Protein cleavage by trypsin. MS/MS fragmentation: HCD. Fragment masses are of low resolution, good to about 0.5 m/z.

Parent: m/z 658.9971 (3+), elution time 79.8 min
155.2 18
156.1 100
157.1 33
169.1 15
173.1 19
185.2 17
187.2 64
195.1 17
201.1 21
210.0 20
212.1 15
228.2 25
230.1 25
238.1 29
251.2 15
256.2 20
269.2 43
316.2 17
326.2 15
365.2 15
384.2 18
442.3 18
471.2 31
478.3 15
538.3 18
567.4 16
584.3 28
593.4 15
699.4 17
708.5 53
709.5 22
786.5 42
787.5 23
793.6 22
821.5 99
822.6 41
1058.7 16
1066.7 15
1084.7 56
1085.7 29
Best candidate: AVGHLDDLPGTLSDLSDLH (confidence 99%)
PTMs: none | Calculated mass: 1973.9694 Da | Precursor error: +0.0 ppm | Explained intensity: 53% | Backbone bonds with an ion: 13 of 18 | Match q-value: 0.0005 | Neutral mass: 1973.969 Da | Residues the ladder does not order: A1-G3, P9-L12
Annotation: 156.1 [y1], 228.2 [b3], 251.2 [y2-18], 269.2 [y2], 365.2 [b4], 384.2 [y3], 471.2 [y4], 478.3 [b5], 584.3 [y5], 593.4 [b6], 699.4 [y6], 708.5 [b7], 709.5 [b7 isotope], 786.5 [y7], 787.5 [y7 isotope], 821.5 [b8], 822.6 [b8 isotope]